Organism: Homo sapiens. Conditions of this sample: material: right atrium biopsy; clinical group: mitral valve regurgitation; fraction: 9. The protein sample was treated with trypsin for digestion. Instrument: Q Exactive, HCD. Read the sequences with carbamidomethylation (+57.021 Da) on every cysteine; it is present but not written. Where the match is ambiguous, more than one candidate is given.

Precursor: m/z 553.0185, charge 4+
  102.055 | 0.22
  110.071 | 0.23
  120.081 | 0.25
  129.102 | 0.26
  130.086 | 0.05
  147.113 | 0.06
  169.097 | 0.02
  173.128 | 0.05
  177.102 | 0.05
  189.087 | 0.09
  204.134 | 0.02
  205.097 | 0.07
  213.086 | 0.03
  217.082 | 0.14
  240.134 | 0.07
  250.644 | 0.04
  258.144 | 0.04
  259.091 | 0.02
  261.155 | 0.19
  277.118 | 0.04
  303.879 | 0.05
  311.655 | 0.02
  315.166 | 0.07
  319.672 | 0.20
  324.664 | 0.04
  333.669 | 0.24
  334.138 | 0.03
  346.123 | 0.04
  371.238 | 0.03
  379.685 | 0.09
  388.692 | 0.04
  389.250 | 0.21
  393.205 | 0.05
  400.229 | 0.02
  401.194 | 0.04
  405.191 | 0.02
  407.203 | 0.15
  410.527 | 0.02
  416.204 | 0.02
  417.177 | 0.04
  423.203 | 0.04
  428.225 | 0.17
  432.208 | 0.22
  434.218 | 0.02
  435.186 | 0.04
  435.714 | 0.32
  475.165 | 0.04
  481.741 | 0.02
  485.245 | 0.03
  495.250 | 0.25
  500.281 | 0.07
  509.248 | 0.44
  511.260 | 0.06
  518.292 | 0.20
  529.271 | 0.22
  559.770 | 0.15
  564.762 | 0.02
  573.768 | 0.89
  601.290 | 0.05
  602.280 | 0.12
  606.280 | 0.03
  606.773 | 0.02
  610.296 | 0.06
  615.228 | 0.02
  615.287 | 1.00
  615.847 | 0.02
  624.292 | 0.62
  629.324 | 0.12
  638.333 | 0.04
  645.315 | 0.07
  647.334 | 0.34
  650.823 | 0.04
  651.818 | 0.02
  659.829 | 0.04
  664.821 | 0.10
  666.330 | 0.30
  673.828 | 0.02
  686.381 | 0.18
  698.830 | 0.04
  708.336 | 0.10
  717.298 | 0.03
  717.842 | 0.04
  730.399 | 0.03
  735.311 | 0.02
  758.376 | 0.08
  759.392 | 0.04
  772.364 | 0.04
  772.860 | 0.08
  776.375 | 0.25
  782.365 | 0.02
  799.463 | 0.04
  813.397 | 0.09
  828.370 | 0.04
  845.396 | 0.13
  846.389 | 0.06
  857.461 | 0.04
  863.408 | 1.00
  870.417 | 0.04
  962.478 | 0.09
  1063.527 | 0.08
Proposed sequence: RAAETHFGFETVSEEEKGGK (99%)
Mods: none | Precursor mass error: +0.1 ppm | Cleavages seen: 16 of 19 | Taxon: Homo sapiens | Measured neutral mass: 2208.045 Da
Peak labels:
y1 147.113
y2 204.134
y3 261.155
y4 389.250
y5 518.292
y6 647.334
y7 776.375
y7++ 388.692
y8 863.408
y8++ 432.208
y9 962.478
y9++ 481.741
y10 1063.527
y13++ 698.830
y14++ 772.364
b4 428.225
b5 529.271
b6 666.330
b6++ 333.669
b7 813.397
b7++ 407.203
b8 870.417
b8++ 435.714
b9++ 509.248
b10++ 573.768
b11++ 624.292
b12++ 673.828
b15++ 846.389
y1-H2O 129.102
y1-NH3 130.086
y4-H2O 371.238
y5-H2O 500.281
y5-H2O++ 250.644
y6-H2O 629.324
y6-H2O++ 315.166
y7-H2O++ 379.685
y8-H2O 845.396
y8-H2O++ 423.203
b5-H2O 511.260
b6-H2O++ 324.664
b10-H2O++ 564.762
b11-H2O++ 615.287
b12-H2O++ 664.821
b13-H2O++ 708.336
b14-H2O++ 772.860
a4 400.229
a6 638.333
internal-FG-CO 177.102
internal-SE-CO 189.087
internal-FG 205.097
internal-SE 217.082
internal-EK-H2O 240.134
internal-EK 258.144
internal-EE 259.091
internal-FE 277.118
internal-GFE 334.138
internal-SEE 346.123
internal-GFET 435.186
internal-SEEE 475.165
E immonium 102.055
H immonium 110.071
F immonium 120.081
Likely co-fragmented peptide: RAGVTCIVLPAENKK (3+, m/z 552.65): b6 645.315, y6 686.381, y7 799.463, b8 857.461